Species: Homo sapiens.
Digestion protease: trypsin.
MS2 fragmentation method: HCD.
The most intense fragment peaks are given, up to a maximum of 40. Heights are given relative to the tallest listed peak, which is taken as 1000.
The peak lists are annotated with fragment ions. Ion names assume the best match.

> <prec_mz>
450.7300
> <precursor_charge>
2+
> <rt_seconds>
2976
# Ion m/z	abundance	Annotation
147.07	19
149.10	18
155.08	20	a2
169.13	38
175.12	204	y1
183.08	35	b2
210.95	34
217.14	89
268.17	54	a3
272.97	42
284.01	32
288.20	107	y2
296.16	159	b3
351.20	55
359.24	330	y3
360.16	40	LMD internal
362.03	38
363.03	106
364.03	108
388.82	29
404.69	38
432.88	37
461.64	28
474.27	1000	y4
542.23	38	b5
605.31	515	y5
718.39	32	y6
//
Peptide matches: {"[Gln->pyro-Glu]-QALMDAIR": "90%"}
Elemental formula: C38H65N11O12S
Intensity explained: 78%
Bonds covered: 6 of 7
Taxon: Homo sapiens
Precursor neutral mass: 899.445 Da
Residues the ladder does not order: Q1-A2